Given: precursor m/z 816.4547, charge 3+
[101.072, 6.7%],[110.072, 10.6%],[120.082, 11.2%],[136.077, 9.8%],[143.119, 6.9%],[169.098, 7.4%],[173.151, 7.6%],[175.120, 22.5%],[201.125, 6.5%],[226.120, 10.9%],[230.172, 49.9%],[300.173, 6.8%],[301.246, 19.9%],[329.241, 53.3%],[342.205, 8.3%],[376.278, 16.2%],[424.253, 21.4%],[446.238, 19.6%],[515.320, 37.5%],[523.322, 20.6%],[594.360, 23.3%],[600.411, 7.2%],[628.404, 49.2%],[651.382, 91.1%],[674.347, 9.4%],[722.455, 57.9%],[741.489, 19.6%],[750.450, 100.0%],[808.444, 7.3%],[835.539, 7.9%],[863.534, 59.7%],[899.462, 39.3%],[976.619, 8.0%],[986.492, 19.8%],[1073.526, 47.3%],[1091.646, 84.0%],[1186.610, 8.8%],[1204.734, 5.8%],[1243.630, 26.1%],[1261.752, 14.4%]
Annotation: {"y1": 175.120, "y4": 446.238, "y6": 674.347, "y8": 899.462, "y9": 986.492, "y10": 1073.526, "y11": 1186.610, "y12": 1243.630, "b2": 424.253, "b3": 523.322, "b4": 594.360, "b5": 651.382, "b6": 750.450, "b7": 863.534, "b8": 976.619, "b9": 1091.646, "b10": 1204.734, "b11": 1261.752, "a6": 722.455, "a7": 835.539, "internal IS": 201.125, "internal PQ": 226.120, "internal LLD": 342.205, "immonium Q": 101.072, "immonium H": 110.072, "tag ion": 230.172}
Candidate sequences:
1) [TMT6plex]-GHVAGVLLDLGISSPQIDEAAR	almost certain, 99%
Modifications: a TMT 6/10/11-plex tag on the N-terminus
Elemental formula: C104[13C]4H180N29[15N]O34
Theoretical neutral mass: 2446.3383 Da
Mass error: +1.6 ppm
Explained intensity: 75%
Bonds covered: 16 of 21
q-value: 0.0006
From protein: Ribosomal RNA small subunit methyltransferase H (rsmH, Q0K6L6)
Protein positions: 97-118
Organism: Cupriavidus necator
Precursor neutral mass: 2446.342 Da
Order not fixed by the main ion series: G1-H2, P15-Q16, I17-D18, E19-A21

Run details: Sample origin: Cupriavidus necator H16. Conditions of this sample: strain: H16; material: cells. The proteins underwent trypsin digestion. Data were collected on Q Exactive. Processing: isotope clusters collapsed and converted to charge 1; other peaks left as measured.